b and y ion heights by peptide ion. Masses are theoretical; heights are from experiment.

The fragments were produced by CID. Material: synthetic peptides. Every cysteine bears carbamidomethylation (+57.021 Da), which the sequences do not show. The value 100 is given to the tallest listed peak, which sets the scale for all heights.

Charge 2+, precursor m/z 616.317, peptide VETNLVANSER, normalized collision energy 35
175.119 | 1 y1+
229.118 | 12 b2+
288.640 | 1 y5++
304.162 | 5 y2+
330.166 | 5 b3+
338.175 | 1 y6++
391.194 | 14 y3+
394.717 | 1 y7++
444.209 | 3 b4+
451.738 | 1 y8++
505.237 | 33 y4+
557.293 | 40 b5+
566.783 | 2 y10++
576.274 | 100 y5+
656.361 | 35 b6+
675.342 | 99 y6+
727.398 | 12 b7+
788.426 | 17 y7+
841.441 | 4 b8+
902.469 | 15 y8+
928.473 | 3 b9+
1003.517 | 42 y9+
1057.516 | 2 b10+
1132.559 | 1 y10+

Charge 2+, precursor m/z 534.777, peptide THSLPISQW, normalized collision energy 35
205.097 | 32 y1+
220.119 | 1 b4++
239.114 | 3 b2+
268.645 | 1 b5++
325.187 | 2 b6++
326.146 | 2 b3+
333.156 | 12 y2+
368.703 | 3 b7++
420.188 | 28 y3+
432.732 | 10 b8++
439.230 | 35 b4+
484.253 | 1 y8++
536.283 | 1 b5+
630.325 | 44 y5+
649.367 | 62 b6+
736.399 | 22 b7+
743.409 | 1 y6+
830.441 | 2 y7+
864.457 | 100 b8+
967.500 | 1 y8+

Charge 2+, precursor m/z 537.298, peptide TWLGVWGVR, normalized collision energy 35
175.119 | 3 y1+
274.187 | 2 y2+
288.134 | 51 b2+
331.209 | 11 y3+
337.193 | 1 y6++
393.735 | 21 y7++
401.218 | 21 b3+
458.240 | 4 b4+
486.774 | 3 y8++
517.288 | 31 y4+
557.308 | 12 b5+
616.357 | 6 y5+
673.378 | 59 y6+
743.388 | 7 b6+
786.462 | 100 y7+
800.409 | 2 b7+
899.477 | 4 b8+
972.541 | 1 y8+

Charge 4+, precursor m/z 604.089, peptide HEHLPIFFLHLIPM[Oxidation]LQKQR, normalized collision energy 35
173.089 | 2 b4+++
175.119 | 2 y1+
187.115 | 1 y4+++
205.440 | 1 b5+++
216.140 | 3 y3++
243.134 | 5 b6+++
259.130 | 2 b4++
267.109 | 38 b2+
273.822 | 1 y6+++
280.169 | 2 y4++
292.157 | 1 b7+++
303.178 | 7 y2+
306.173 | 1 y7+++
307.656 | 3 b5++
341.180 | 3 b8+++
364.198 | 17 b6++
381.562 | 3 y9+++
404.168 | 10 b3+
410.229 | 4 y6++
427.248 | 56 y10+++
431.272 | 16 y3+
437.732 | 17 b7++
458.755 | 33 y7++
462.256 | 7 b11+++
464.943 | 19 y11+++
499.950 | 8 b12+++
511.266 | 72 b8++
515.297 | 22 y8++
517.252 | 42 b4+
532.301 | 14 b13+++
559.331 | 34 y4+
562.989 | 20 y13+++
581.313 | 19 b14+++
614.305 | 5 b5+
636.338 | 30 b10++
640.369 | 77 y10++
661.694 | 5 b16+++
670.729 | 34 y16+++
672.415 | 11 y5+
692.880 | 31 b11++
696.911 | 24 y11++
704.392 | 6 b17+++
716.415 | 72 y17+++
727.389 | 21 b6+
749.422 | 30 b12++
759.429 | 13 y18+++
770.445 | 23 y12++
819.451 | 8 y6+
843.979 | 28 y13++
871.466 | 7 b14++
874.457 | 15 b7+
900.521 | 7 y14++
916.503 | 40 y7+
928.008 | 1 b15++
949.048 | 100 y15++
992.037 | 4 b16++
1005.590 | 9 y16++
1021.525 | 10 b8+
1029.587 | 6 y8+
1120.114 | 1 b18++
1134.609 | 14 b9+
1138.641 | 1 y18++
1142.671 | 1 y9+
1271.668 | 1 b10+
1279.730 | 1 y10+
1392.814 | 1 y11+
1497.837 | 1 b12+